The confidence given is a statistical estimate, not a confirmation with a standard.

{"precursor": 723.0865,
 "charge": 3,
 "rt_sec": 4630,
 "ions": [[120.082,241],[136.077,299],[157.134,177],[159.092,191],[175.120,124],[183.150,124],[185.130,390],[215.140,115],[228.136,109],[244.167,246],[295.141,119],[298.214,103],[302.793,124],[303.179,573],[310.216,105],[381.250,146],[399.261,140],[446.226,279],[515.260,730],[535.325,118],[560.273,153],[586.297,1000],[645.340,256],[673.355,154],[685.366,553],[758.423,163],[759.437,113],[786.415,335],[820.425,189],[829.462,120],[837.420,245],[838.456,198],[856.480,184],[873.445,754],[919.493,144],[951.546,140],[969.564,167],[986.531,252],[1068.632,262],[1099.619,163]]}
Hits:
1. IAITLENTLVILSTVAPDAGR 0.99
Molecular formula: C96H167N25O31; Monoisotopic mass: 2166.2260 Da; Backbone bonds with an ion: 14 of 20; Observed mass: 2166.238 Da
Marked peaks: a2 at 157.134 | y1 at 175.120 | b2 at 185.130 | IT internal at 215.140 | b3 at 298.214 | y3 at 303.179 | b4-H2O at 381.250 | b4 at 399.261 | y5 at 515.260 | y6 at 586.297 | y7 at 685.366 | y8 at 786.415 | b8 at 856.480 | y9 at 873.445 | b9 at 969.564 | y10 at 986.531 | b10 at 1068.632 | y11 at 1099.619

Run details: Organisms in this study: Mus musculus and Rattus norvegicus. Digestion enzyme: trypsin. Fragmentation was done with HCD.